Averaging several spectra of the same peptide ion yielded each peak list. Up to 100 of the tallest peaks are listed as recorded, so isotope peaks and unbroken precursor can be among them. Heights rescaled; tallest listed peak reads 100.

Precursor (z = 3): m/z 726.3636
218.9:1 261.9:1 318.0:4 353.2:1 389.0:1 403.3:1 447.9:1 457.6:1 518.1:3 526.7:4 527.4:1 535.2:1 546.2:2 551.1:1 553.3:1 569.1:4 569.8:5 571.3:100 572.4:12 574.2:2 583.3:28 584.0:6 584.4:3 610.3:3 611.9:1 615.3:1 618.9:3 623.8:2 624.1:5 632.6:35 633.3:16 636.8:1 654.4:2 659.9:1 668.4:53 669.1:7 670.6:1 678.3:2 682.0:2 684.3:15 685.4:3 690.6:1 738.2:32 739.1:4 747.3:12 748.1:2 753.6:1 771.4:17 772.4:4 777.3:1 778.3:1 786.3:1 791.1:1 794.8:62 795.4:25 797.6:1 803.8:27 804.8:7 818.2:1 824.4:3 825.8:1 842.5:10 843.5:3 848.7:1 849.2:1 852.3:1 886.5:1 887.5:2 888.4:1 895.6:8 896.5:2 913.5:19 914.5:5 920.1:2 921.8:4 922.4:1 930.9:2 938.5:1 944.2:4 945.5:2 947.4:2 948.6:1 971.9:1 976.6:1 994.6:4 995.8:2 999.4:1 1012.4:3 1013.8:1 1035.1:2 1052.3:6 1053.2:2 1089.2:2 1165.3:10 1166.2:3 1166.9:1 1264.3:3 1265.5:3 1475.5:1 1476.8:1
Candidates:
* M[+15.9949]AVAEC[+57.0215]IM[+15.9949]NLVAASIPALDR - 99%
Modifications: oxidation on M1, carbamidomethylation on C6 and oxidation on M8
Chemical formula: C91H157N25O30S3
Matched intensity: 71%
Bonds covered: 9 of 19
Protein match: Phosphoribosylformylglycinamidine synthase (ade3, O14228)
Protein positions: 729-748
Residues whose order the peaks leave open: M1-V3, A4-E5, C6-N9, P16-R20
Ions assigned: 571.3: y5 | 794.8: b15-H2O++ | 668.4: b12++ | 632.6: b11++ | 738.2: b14-H2O++ | 583.3: b10++ | 803.8: b15++ | 913.5: y9 | 771.4: y7 | 684.3: y6 | 747.3: b14++ | 572.4: y5 isotope | 1165.3: b10 | 842.5: y8 | 1052.3: b9 | 914.5: y9 isotope | 772.4: y7 isotope | 994.6: y10-H2O | 318.0: b3 | 1012.4: y10 | 1166.2: b10 isotope | 824.4: y8-H2O | 685.4: y6 isotope | 518.1: b5 | 574.2: b10-H2O++ | 1053.2: b9 isotope

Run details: The origin of the sample is Schizosaccharomyces pombe. Fragmentation technique: CID. Expect fragment mass errors of up to 0.5 m/z.